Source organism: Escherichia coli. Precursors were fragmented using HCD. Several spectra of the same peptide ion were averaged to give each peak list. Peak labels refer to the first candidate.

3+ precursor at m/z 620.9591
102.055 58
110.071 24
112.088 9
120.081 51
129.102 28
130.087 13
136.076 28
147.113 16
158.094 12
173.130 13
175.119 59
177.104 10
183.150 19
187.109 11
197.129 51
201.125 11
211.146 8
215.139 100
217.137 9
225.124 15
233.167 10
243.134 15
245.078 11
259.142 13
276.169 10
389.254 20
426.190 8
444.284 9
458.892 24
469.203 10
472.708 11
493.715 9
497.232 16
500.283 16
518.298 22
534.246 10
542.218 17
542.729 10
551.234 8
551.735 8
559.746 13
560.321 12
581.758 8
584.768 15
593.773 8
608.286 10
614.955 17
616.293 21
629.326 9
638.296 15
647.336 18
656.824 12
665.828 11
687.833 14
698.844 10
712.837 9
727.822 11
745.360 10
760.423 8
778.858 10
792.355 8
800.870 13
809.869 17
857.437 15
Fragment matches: 102.055 -> a1 | 112.088 -> Imm-R-17 | 136.076 -> Imm-Y | 158.094 -> y1-17 | 175.119 -> y1 | 215.139 -> a2 | 225.124 -> b2-18 | 243.134 -> b2 | 259.142 -> y2-17 | 276.169 -> y2 | 389.254 -> y3 | 497.232 -> y12(3+) | 500.283 -> y4-18 | 518.298 -> y4 | 614.955 -> precursor-18(3+) | 629.326 -> y5-18 | 647.336 -> y5 | 745.360 -> y12(2+) | 760.423 -> y6 | 800.870 -> y13-18(2+) | 809.869 -> y13(2+) | 857.437 -> y7-17
Match: ELEDVLYSNLEELTR with a potassium ion in place of a proton (+37.956 Da); the site is not settled (confident)
Protein's organism: Escherichia coli